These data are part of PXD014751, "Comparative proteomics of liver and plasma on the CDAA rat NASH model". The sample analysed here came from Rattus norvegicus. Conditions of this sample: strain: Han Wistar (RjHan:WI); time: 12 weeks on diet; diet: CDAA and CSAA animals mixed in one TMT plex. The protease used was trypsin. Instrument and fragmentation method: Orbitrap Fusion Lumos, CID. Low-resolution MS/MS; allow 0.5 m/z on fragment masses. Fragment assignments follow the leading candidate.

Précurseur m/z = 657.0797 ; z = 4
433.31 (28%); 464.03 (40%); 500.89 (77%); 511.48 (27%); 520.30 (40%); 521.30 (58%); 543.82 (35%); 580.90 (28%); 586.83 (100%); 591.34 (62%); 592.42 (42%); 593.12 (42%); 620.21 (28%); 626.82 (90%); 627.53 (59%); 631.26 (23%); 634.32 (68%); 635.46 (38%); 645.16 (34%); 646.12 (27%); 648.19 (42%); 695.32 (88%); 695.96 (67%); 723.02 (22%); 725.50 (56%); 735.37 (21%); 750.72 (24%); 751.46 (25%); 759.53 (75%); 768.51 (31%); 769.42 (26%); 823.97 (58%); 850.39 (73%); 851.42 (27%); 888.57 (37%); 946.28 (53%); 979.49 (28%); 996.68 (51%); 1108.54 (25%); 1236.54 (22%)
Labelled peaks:
y7+ 768.51
y9++ +PR 511.48
y10++ +C(cam) 591.34
y11++ +A 626.82
y12++ +H 695.32
y12+++ 464.03
y13++ +Q 759.53
y14++ +E 823.97
y15++ +E 888.57
y16++ +D 946.28
y16+++ 631.26
y17++ +T 996.68
b3+ +(tmt)-GSF 521.30
b4+ +I 634.32
b5+ +T 735.37
b6+ +D 850.39
b7+ +E 979.49
b8+ +E 1108.54
b9+ +Q 1236.54
b11++ +HA 723.02
b14+++ +C(cam)PR 620.21
Peptide call: (tmt)-GSFITDEEQHAC(cam)PRPAPQLSR
Chance of being right: 99%
Competing matches: none found
PTMs: a TMT 6/10/11-plex tag on the N-terminus and carbamidomethylation on C12
Explained intensity: 55%
Bonds covered: 11 of 20
Organism: Rattus norvegicus